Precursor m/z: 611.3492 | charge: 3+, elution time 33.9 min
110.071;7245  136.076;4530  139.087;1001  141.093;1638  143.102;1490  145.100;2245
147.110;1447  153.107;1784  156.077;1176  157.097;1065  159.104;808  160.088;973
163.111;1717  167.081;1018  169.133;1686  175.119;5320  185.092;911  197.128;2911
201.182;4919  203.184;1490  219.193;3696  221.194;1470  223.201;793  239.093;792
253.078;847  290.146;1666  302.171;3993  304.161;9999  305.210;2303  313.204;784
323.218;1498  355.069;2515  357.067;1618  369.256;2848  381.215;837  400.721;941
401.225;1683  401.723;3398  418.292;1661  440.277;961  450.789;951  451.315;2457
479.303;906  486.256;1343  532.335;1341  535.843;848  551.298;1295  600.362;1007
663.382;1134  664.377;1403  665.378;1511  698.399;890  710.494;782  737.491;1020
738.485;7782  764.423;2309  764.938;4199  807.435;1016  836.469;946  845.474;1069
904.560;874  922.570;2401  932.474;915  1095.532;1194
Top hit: [iTRAQ8plex]-K[iTRAQ8plex]YGLETLDER, high
Chemical formula: C67[13C]14H134N20[15N]2O25
Calculated monoisotopic mass: 1831.0301 Da
Precursor mass error: -2.4 ppm
Matched intensity: 27%
Bonds covered: 7 of 9
Measured neutral mass: 1831.026 Da
Residues the ladder does not order: T6-D8
Fragment annotation: {"immonium Y": 136.076, "y1": 175.119, "y2": 304.161, "tag ion": 305.210, "b1^2+": 369.256, "b2^2+": 450.789, "b3^2+": 479.303, "b4^2+": 535.843, "b5^2+": 600.362, "b8^2+": 764.938, "y8": 932.474, "y9": 1095.532}

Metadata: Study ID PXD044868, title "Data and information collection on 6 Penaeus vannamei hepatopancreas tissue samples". The sample was sourced from Penaeus vannamei. Shrimp (Penaeus vannamei) were injected with dsRNA against interferon regulatory factor (PvIRF) or control EGFP dsRNA, then infected with white spot syndrome virus 12 h later. Hepatopancreas was collected 12 h after infection, pooled into three subgroups per group, and profiled by iTRAQ quantitative proteomics. Experimental condition: material: hepatopancreas; treatment: white spot syndrome virus infection; time: 12 h post infection. The protease here was trypsin. Spectra were acquired on Q Exactive HF.